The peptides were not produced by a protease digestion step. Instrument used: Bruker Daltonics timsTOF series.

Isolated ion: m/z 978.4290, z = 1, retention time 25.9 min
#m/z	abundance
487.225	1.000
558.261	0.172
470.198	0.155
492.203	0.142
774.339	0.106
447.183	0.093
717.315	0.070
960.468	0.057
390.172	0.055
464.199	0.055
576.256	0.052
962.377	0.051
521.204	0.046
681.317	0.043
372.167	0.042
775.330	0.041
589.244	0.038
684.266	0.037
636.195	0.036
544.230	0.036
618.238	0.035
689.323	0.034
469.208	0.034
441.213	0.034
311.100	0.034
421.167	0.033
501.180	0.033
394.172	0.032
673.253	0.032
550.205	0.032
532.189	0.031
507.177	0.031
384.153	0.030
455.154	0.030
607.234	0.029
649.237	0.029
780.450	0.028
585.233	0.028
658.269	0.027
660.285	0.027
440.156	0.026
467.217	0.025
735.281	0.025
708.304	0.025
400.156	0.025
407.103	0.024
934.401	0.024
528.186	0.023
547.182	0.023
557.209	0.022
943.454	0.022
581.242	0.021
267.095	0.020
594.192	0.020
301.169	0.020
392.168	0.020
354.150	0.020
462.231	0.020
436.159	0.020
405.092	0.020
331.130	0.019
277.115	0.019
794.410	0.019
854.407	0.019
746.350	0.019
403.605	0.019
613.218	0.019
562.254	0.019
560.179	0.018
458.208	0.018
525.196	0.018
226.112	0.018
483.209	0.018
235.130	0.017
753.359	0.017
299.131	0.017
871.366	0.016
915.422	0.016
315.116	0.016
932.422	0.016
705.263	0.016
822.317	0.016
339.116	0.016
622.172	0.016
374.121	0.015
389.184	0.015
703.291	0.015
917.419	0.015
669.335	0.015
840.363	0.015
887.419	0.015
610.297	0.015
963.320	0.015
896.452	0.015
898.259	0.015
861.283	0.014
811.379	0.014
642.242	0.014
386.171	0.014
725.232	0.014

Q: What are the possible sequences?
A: GEAYAPQGW (confidence 99%)

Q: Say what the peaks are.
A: 226.112 is int PQ; 372.167 is y3-H2O; 390.172 is y3; 421.167 is b4; 469.208 is y4-H2O; 470.198 is y4-NH3; 487.225 is y4; 492.203 is b5; 558.261 is y5; 689.323 is a7; 717.315 is b7; 774.339 is b8; 775.330 is y7-NH3

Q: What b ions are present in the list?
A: b4, b5, b7 and b8.

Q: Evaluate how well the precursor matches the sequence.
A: Calculation gives m/z 978.4316, hence an error of -2.6 ppm.

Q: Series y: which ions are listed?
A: y3, y4 and y5.

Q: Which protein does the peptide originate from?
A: Ubiquitin carboxyl-terminal hydrolase 33 (USP33, Q8TEY7), residues 534 to 542.